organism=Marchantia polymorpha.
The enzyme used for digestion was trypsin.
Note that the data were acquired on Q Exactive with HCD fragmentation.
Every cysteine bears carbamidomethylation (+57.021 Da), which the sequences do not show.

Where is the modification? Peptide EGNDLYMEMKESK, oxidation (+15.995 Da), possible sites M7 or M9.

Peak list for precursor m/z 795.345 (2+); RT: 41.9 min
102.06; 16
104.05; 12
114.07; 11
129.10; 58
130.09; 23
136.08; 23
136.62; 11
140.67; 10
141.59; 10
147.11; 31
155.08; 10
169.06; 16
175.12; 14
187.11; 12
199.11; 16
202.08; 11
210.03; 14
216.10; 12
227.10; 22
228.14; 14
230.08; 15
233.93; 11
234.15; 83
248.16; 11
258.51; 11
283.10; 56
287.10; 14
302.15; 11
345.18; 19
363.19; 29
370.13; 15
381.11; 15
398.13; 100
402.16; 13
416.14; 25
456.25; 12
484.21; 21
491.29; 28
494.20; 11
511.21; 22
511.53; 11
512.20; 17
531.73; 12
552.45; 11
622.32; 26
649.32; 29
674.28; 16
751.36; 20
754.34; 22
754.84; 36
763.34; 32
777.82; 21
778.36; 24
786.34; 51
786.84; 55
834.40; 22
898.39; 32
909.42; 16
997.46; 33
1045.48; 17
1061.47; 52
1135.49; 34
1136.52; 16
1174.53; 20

y5 at 622.32 and y6 at 751.36: consistent with M7, not with M9. The position is M7, as in EGNDLYM[Oxidation]EMKESK.

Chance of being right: 0.99
Fragment assignments:
| m/z | ion |
|---|---|
| 147.11 | y1 +K |
| 234.15 | y2 +S |
| 363.19 | y3 +E |
| 491.29 | y4 +K |
| 622.32 | y5 +M |
| 751.36 | y6 +E |
| 898.39 | y7 +M[Oxidation] |
| 1061.47 | y8 +Y |
| 1174.53 | y9 +L |
| 416.14 | b4 |
| 129.10 | y1-H2O |
| 130.09 | y1-NH3 |
| 345.18 | y3-H2O |
| 834.40 | y7-CH4SO |
| 169.06 | b2-H2O |
| 283.10 | b3-H2O |
| 398.13 | b4-H2O |
| 511.21 | b5-H2O |
| 512.20 | b5-NH3 |
| 674.28 | b6-H2O |
| 102.06 | a1 |
| 763.34 | precursor-CH4SO^2 |
| 786.34 | precursor-H2O^2 |
| 786.84 | precursor-NH3^2 |
| 104.05 | immonium M |
| 136.08 | immonium Y |